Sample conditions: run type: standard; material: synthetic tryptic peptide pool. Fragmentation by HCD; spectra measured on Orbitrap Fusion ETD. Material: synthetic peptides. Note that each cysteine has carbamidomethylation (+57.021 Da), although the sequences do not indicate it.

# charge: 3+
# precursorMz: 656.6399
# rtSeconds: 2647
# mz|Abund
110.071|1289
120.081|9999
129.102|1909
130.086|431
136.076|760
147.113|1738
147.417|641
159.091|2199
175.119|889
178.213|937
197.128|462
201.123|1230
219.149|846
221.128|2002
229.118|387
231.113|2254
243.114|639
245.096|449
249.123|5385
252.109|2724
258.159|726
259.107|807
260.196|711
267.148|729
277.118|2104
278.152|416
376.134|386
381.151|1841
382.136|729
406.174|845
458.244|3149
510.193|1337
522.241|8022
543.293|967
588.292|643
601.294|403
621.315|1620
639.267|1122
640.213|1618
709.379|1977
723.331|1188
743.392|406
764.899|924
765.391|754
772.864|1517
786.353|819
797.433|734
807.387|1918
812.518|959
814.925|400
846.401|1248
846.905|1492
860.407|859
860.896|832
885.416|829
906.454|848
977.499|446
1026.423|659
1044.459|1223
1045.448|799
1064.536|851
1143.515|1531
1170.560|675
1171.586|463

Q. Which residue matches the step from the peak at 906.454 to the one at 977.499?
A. Gap 71.045: alanine (A), residue mass 71.037.

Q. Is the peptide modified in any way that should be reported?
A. Yes. Present: oxidation on M14.

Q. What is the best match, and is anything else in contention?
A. EFFVDEHSAVWVPM[Oxidation]MK (90%); or EFFVDEHSAVWVPMM[Oxidation]K (5%)
The doubt is over which residue is modified.

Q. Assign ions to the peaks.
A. 120.081 -> immonium F | 522.241 -> y4 | 249.123 -> a2 | 458.244 -> y4-CH4SO | 159.091 -> immonium W | 277.118 -> b2 | 807.387 -> y6 | 129.102 -> y1-H2O | 147.113 -> y1 | 621.315 -> y5 | 1143.515 -> b10-H2O | 772.864 -> y13 2+ | 846.905 -> y14 2+ isotope | 110.071 -> immonium H | 846.401 -> y14 2+ | 723.331 -> y12 2+ | 1064.536 -> y9 | 906.454 -> y7 | 406.174 -> b3-H2O | 259.107 -> b2-H2O | 382.136 -> int(DEH) | 197.128 -> int(VP) | 245.096 -> int(PM[Oxidation]) | 977.499 -> y8 | 130.086 -> y1-NH3 | 278.152 -> y2 | 743.392 -> y6-CH4SO | 601.294 -> y10 2+ | 376.134 -> int(PM[Oxidation]M)

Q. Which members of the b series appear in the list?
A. b2.

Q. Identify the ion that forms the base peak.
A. The peak at m/z 120.081 is assigned to immonium F, which represents the immonium ion of phenylalanine.

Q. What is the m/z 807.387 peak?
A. The ion observed at m/z 807.387 is y6. It represents the last 6 residues (WVPMMK), charge 1+.